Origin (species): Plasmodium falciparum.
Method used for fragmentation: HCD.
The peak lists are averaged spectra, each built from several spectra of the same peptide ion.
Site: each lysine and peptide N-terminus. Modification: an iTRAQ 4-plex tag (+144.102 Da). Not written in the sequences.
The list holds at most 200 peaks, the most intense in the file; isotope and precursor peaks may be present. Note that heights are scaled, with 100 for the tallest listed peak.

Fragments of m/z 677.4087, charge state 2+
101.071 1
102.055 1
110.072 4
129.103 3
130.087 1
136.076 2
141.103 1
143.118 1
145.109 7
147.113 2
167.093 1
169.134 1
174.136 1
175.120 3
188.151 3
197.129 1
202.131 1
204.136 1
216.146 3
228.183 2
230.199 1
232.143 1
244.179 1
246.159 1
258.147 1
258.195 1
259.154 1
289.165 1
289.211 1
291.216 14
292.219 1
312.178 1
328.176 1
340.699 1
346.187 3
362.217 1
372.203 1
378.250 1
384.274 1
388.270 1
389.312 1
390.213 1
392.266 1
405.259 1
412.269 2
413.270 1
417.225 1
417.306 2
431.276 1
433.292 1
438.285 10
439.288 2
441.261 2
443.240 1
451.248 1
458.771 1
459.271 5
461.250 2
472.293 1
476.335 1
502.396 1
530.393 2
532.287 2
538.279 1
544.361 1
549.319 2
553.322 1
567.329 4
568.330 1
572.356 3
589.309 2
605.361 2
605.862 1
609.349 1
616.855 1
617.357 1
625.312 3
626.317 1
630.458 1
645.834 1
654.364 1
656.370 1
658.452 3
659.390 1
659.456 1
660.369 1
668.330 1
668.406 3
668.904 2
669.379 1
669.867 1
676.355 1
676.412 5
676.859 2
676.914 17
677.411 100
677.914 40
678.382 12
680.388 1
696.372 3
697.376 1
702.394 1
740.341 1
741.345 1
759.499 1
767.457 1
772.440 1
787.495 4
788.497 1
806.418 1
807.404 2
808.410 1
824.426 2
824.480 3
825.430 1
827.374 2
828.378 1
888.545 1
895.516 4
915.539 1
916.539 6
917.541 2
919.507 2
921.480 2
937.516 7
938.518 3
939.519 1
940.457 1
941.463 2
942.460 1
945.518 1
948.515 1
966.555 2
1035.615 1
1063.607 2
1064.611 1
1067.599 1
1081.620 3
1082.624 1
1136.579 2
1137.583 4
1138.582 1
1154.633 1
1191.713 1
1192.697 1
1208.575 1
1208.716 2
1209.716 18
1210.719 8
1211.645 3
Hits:
1. KLQEEFK | 99%
PTMs: only the fixed ones; Elemental formula: C54[13C]9H104N13[15N]3O16; Monoisotopic mass: 1352.8029 Da; Matched intensity: 55%; Cleavages seen: 6 of 6
Assignments: 677.411 is prec^2; 677.914 is prec^2+i; 291.216 is y1; 438.285 is y2; 145.109 is whole tag; 937.516 is y6; 916.539 is b5; 787.495 is b4; 567.329 is y3; 696.372 is y4; 658.452 is b3; 668.406 is prec-18^2; 938.518 is y6+i; 668.904 is prec-18^2+i; 417.306 is b1; 807.404 is y5-17; 917.541 is b5+i; 919.507 is y6-18; 530.393 is b2; 549.319 is y3-18; 439.288 is y2+i; 1063.607 is b6; 824.426 is y5; 888.545 is a5; 292.219 is y1+i; 806.418 is y5-18; 759.499 is a4; 697.376 is y4+i; 1035.615 is a6; 788.497 is b4+i; 1064.611 is b6+i; 502.396 is a2; 568.330 is y3+i; 825.430 is y5+i; 458.771 is b5^2; 808.410 is y5-17+i; 101.071 is Imm-Q; 102.055 is Imm-E; 939.519 is y6+2i; 389.312 is a1; 630.458 is a3; 659.456 is b3+i